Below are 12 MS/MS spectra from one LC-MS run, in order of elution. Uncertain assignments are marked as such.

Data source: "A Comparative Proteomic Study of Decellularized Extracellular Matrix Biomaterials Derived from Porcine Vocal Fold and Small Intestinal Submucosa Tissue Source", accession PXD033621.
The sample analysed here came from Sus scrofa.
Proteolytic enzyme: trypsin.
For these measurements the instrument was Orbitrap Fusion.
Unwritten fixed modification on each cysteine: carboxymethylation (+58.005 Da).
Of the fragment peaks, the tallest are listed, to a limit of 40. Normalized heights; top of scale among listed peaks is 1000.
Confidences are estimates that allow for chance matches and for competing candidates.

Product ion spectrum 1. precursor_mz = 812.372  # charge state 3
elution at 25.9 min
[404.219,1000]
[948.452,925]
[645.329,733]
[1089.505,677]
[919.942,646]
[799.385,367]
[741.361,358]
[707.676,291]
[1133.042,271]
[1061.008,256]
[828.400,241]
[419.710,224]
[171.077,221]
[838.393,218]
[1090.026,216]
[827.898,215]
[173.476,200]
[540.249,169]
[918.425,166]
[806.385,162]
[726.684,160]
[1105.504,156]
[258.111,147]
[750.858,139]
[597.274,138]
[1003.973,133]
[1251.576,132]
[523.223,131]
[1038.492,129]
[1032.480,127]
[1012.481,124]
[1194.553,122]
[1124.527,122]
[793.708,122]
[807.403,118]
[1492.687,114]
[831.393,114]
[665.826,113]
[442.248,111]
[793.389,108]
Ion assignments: b2 = 171.077, b3 = 258.111, y4 = 404.219, b6-NH3 = 523.223, b6 = 540.249, b7 = 597.274, y7 = 645.329, y14(2+) = 665.826, y24(3+) = 726.684, y16(2+) = 750.858, y17(2+) = 799.385, precursor-H2O(3+) = 806.385, y18(2+) = 827.898, y18(2+) 13C = 828.400, y9 = 831.393, y10 = 918.425, y20(2+) = 919.942, y21(2+) = 948.452, y22-NH3(2+) = 1003.973, y22(2+) = 1012.481, y11 = 1032.480, y23(2+) = 1061.008, y12 = 1089.505, b13 = 1105.504, y25-NH3(2+) = 1124.527, y25(2+) = 1133.042
Sequence: GP(+15.99)SGPQGPSGPP(+15.99)GP(+15.99)KGNSGEP(+15.99)GAP(+15.99)GSK
Conf.: 70%
Lower-ranked matches: none found

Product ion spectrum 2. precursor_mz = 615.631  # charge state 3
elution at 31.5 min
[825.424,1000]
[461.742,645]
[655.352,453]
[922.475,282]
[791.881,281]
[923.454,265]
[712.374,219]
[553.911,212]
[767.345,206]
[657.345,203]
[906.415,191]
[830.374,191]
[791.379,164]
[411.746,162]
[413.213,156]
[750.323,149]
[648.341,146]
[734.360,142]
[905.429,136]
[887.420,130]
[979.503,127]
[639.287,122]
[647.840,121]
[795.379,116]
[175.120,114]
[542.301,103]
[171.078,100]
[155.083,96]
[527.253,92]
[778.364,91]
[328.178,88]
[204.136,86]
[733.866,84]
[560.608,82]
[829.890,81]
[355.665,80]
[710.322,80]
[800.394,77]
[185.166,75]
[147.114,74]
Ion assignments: y1 = 147.114, internal GP = 155.083, internal GP(+15.99) = 171.078, y2 = 204.136, y7(2+) = 328.178, y9(2+) = 413.213, y10(2+) = 461.742, y6 = 542.301, y7 = 655.352, y8 = 712.374, b9 = 795.379, y9 = 825.424, b11-H2O = 905.429, b11-NH3 = 906.415, y10 = 922.475, y11 = 979.503
Sequence: VGP(+15.99)P(+15.99)GPSGNAGPP(+15.99)GP(+15.99)P(+15.99)GPAGK
Conf.: 15%
Lower-ranked matches: VGPP(+15.99)GP(+15.99)SGNAGPP(+15.99)GP(+15.99)P(+15.99)GPAGK 15%

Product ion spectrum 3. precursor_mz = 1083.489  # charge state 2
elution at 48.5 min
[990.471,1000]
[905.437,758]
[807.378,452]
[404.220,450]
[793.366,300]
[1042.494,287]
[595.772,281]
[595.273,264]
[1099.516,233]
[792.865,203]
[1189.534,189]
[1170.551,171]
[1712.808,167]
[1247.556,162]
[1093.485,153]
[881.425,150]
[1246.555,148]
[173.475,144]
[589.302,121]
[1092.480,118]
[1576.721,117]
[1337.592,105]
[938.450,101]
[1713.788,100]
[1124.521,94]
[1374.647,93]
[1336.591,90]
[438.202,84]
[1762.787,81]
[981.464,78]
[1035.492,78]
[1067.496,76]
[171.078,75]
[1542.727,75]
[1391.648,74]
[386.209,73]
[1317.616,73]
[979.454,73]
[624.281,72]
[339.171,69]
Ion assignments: internal P(+15.99)G = 171.078, internal P(+15.99)GPA = 339.171, internal P(+15.99)GPP(+15.99)G = 438.202, y20(2+) = 905.437, y22-H2O(2+) = 981.464, y22(2+) = 990.471, y11 = 1042.494, b12 = 1067.496, y12 = 1099.516, b13 = 1124.521, y13 = 1170.551, y14 = 1317.616, y15 = 1374.647, y17 = 1542.727, y19 = 1712.808
Sequence: GEP(+15.99)GPP(+15.99)GPAGFAGP(+15.99)P(+15.99)GADGQP(+15.99)GAK
Conf.: 40%
Lower-ranked matches: none found

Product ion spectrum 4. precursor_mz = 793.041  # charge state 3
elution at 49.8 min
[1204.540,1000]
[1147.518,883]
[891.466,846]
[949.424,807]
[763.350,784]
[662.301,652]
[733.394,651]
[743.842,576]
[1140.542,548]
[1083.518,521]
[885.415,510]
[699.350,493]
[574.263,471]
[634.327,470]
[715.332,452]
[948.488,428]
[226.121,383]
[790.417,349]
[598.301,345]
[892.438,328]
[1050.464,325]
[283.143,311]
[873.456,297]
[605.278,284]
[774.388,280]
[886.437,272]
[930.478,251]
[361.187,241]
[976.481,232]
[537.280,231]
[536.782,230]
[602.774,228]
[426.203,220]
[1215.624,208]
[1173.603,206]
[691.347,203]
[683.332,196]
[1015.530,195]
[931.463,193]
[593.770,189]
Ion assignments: internal PQ = 226.121, internal GPQ = 283.143, y3 = 361.187, b5 = 426.203, y11(2+) = 574.263, y12-H2O(2+) = 593.770, y6-CH4SO = 598.301, y12(2+) = 602.774, y5 = 605.278, y6 = 662.301, y14-CH4SO(2+) = 683.332, y7-CH4SO = 699.350, y14(2+) = 715.332, y15(2+) = 743.842, y7 = 763.350, b9-H2O = 774.388, b10-H2O = 873.456, y9-CH4SO = 885.415, b10 = 891.466, b11-H2O = 930.478, b11 = 948.488, y9 = 949.424, y20(2+) = 976.481, y10 = 1050.464, y11-CH4SO = 1083.518, y12-CH4SO = 1140.542, y11 = 1147.518, b13 = 1173.603, y12 = 1204.540
Sequence: TGPP(+15.99)GPP(+15.99)GVVGPQGPTGETGPM(+15.99)GER
Conf.: 20%
Lower-ranked matches: TGPP(+15.99)GPP(+15.99)GVVGPQGPTGETGP(+15.99)MGER 15%

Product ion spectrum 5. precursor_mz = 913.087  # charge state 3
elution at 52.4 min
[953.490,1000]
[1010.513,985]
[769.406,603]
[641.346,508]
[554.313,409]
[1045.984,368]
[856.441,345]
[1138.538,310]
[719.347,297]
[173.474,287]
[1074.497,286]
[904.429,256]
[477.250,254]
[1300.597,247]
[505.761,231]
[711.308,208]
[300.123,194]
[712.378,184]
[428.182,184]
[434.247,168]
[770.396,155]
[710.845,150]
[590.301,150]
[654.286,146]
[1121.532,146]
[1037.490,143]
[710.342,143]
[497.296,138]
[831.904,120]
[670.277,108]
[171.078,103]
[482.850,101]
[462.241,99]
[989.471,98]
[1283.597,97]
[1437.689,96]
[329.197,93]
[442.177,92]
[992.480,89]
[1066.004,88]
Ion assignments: internal GP(+15.99) = 171.078, internal P(+15.99)GE = 300.123, y3 = 329.197, internal P(+15.99)GEQ = 428.182, a5 = 434.247, b5 = 462.241, y11(2+) = 477.250, y12(2+) = 505.761, y6 = 554.313, b6 = 590.301, y7 = 641.346, y16-H2O(2+) = 710.342, y16-H2O(2+) 13C = 710.845, y8 = 712.378, y16(2+) = 719.347, y9 = 769.406, y10 = 856.441, y20(2+) = 904.429, y11 = 953.490, y22(2+) = 989.471, y12 = 1010.513, y23(2+) = 1045.984, y24(2+) = 1074.497, y25(2+) = 1138.538, b14 = 1300.597, y16 = 1437.689
Sequence: GFSGLQGP(+15.99)P(+15.99)GP(+15.99)P(+15.99)GSP(+15.99)GEQGPSGASGPAGPR
Conf.: 40%
Lower-ranked matches: none found

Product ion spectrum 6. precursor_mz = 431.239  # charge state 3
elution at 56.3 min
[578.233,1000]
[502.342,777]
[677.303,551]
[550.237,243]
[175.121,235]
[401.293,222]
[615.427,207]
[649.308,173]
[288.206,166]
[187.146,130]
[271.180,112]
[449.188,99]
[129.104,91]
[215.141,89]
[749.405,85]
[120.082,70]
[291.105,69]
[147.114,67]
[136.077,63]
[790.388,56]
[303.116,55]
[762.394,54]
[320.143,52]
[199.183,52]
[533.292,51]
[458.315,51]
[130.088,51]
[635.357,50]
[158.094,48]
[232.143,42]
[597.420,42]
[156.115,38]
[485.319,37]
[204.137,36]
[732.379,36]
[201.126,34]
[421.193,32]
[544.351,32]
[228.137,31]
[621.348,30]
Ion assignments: y1-NH3 = 158.094, y1 = 175.121, internal IT-CO = 187.146, internal IT = 215.141, y2-NH3 = 271.180, y2 = 288.206, b2-NH3 = 303.116, b2 = 320.143, y3 = 401.293, a3 = 421.193, b3 = 449.188, y4-NH3 = 485.319, y4 = 502.342, a4 = 550.237, b4 = 578.233, y5-H2O = 597.420, y5 = 615.427, a5 = 649.308, b5 = 677.303, a6 = 762.394, b6 = 790.388
Sequence: M(+31.99)REEVITLIR
Conf.: 80%
Lower-ranked matches: none found

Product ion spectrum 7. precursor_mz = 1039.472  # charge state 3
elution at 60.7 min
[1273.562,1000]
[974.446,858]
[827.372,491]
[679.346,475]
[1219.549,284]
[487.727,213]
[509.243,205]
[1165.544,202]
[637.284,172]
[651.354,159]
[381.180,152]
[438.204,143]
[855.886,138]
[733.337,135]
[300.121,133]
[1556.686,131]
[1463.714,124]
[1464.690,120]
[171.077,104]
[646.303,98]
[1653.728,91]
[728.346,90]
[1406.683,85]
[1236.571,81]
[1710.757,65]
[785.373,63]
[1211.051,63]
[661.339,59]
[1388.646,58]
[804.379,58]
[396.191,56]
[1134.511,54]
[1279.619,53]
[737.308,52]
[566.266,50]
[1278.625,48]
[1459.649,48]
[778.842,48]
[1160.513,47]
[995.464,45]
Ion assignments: internal P(+15.99)G = 171.077, internal GEP(+15.99) = 300.121, internal P(+15.99)GPP(+15.99) = 381.180, internal P(+15.99)GPQ = 396.191, internal P(+15.99)GPP(+15.99)G = 438.204, y10(2+) = 487.727, internal P(+15.99)GPP(+15.99)GA = 509.243, y13(2+) = 637.284, y6 = 646.303, a8 = 651.354, b8-H2O = 661.339, b8 = 679.346, y7 = 733.337, y16(2+) = 778.842, y8 = 804.379, y17(2+) = 827.372, y18(2+) = 855.886, y10 = 974.446, y23(2+) = 1134.511, y12 = 1160.513, y25(2+) = 1219.549, y13 = 1273.562, b14 = 1278.625, b14 13C = 1279.619, b15 = 1406.683, b16 = 1463.714, y16 = 1556.686, y17 = 1653.728, y18 = 1710.757
Sequence: GLP(+15.99)GPP(+15.99)GAP(+15.99)GPQGFQGPPGEP(+15.99)GEP(+15.99)GASGP(+15.99)M(+15.99)GPR
Conf.: 30%
Lower-ranked matches: none found

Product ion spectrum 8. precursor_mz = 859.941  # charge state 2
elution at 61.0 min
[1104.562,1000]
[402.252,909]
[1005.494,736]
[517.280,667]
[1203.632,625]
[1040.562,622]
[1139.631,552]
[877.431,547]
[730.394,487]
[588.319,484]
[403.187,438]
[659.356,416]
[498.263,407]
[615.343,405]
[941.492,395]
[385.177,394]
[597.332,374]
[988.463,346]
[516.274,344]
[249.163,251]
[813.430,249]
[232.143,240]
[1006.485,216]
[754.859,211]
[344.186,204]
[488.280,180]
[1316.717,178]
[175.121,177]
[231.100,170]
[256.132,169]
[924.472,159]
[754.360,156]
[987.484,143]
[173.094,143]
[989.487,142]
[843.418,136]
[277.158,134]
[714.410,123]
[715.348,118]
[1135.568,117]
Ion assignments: b2 = 173.094, y1 = 175.121, internal TE = 231.100, y2 = 232.143, b3-H2O = 256.132, internal TEI = 344.186, b4-H2O = 385.177, y4 = 402.252, b4 = 403.187, a5 = 488.280, b5-H2O = 498.263, b5 = 516.274, y5 = 517.280, y6 = 588.319, b6-H2O = 597.332, b6 = 615.343, y7 = 659.356, b7 = 714.410, y8 = 730.394, y9-CH4SO = 813.430, y9 = 877.431, y10-CH4SO = 941.492, y10-NH3 = 988.463, y10 = 1005.494, y11-CH4SO = 1040.562, y11 = 1104.562, y12-CH4SO = 1139.631, y12 = 1203.632, y13 = 1316.717
Sequence: TATEIVVQM(+15.99)AAAN(+0.98)GIGR
Conf.: 99%
Lower-ranked matches: none found

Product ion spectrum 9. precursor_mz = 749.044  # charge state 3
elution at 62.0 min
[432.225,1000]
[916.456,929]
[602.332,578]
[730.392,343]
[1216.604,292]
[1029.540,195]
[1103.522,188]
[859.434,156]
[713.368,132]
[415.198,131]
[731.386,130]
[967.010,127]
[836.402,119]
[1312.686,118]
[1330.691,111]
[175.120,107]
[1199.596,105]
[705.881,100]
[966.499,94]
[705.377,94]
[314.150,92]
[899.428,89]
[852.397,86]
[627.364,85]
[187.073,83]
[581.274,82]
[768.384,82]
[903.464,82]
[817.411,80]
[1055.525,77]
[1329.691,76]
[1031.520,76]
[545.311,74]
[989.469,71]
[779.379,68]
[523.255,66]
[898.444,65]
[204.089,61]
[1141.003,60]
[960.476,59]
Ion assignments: y1 = 175.120, internal GE = 187.073, b4 = 314.150, y4-NH3 = 415.198, y4 = 432.225, internal PP(+15.99)GPTG = 523.255, y5 = 545.311, b7 = 581.274, y6 = 602.332, y14(2+) = 705.377, y14(2+) 13C = 705.881, y7-NH3 = 713.368, y7 = 730.392, b9 = 779.379, b10 = 836.402, y8 = 859.434, y9-H2O = 898.444, y9-NH3 = 899.428, y9 = 916.456, y20(2+) = 966.499, y10 = 1029.540, b13 = 1103.522, b14 = 1216.604, y13 = 1312.686, b15 = 1329.691, b15 13C = 1330.691
Sequence: GAQGPP(+15.99)GPTGPP(+15.99)GLIGEQGIP(+15.99)GSR
Conf.: 70%
Lower-ranked matches: none found

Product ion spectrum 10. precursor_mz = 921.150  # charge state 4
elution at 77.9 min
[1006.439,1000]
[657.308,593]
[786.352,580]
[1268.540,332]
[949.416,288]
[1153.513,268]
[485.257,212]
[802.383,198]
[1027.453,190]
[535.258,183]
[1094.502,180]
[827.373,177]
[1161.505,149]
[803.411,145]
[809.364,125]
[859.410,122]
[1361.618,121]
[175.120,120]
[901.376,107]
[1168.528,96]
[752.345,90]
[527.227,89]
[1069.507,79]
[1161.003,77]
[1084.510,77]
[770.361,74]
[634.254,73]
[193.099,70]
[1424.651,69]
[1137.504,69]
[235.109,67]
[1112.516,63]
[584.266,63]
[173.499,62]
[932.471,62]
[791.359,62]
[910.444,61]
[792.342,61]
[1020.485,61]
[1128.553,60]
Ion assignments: y1 = 175.120, y3 = 485.257, b6-H2O = 527.227, internal PP(+15.99)GP(+15.99)PG = 535.258, y5 = 657.308, b9-H2O = 752.345, y6 = 786.352, b10-H2O = 809.364, b10 = 827.373, y7 = 949.416, y8 = 1006.439, y19(2+) = 1027.453, b13 = 1094.502, y9 = 1153.513, y22(2+) = 1161.003, y22(2+) 13C = 1161.505, y10 = 1268.540, b16 = 1361.618
Sequence: GSQGSQGPAGPP(+15.99)GP(+15.99)PGP(+15.99)PGP(+15.99)PGPSGGGYDFGYEGDFYR
Conf.: 35%
Lower-ranked matches: none found

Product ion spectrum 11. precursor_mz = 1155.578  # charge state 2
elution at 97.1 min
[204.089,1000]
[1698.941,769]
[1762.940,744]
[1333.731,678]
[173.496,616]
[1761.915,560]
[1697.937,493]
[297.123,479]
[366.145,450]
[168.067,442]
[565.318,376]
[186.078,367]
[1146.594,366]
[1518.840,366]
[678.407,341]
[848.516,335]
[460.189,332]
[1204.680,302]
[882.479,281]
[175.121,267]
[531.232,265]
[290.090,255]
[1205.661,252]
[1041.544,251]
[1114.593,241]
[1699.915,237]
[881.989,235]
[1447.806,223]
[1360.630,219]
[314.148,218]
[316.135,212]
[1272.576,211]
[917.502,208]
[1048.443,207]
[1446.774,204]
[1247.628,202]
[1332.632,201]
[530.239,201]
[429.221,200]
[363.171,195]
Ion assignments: no assignments
Sequence: no peptide assigned

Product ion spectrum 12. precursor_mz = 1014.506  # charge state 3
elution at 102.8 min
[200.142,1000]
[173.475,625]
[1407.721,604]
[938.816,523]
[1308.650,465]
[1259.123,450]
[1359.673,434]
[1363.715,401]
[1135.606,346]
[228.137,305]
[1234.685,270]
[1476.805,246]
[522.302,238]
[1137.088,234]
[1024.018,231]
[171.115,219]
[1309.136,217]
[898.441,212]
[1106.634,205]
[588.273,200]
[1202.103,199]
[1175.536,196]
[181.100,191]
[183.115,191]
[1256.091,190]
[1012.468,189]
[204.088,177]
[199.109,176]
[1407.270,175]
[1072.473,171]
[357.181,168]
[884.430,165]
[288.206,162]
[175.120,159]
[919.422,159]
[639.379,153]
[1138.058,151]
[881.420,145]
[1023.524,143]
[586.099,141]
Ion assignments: a2 = 200.142, b2 = 228.137, internal ENL = 357.181, y4 = 522.302, y16(2+) = 1023.524, y16(2+) 13C = 1024.018, y9 = 1135.606, y18(2+) = 1137.088, y10 = 1234.685, y20(2+) = 1259.123, y21(2+) = 1308.650, y11 = 1363.715, y23(2+) = 1407.721, y12 = 1476.805
Sequence: NIPTVN(+0.98)ENLENYYLEVNELEKFEVK
Conf.: 40%
Lower-ranked matches: NIPTVNENLEN(+0.98)YYLEVNELEKFEVK 20%; NIPTVNEN(+0.98)LENYYLEVNELEKFEVK 20%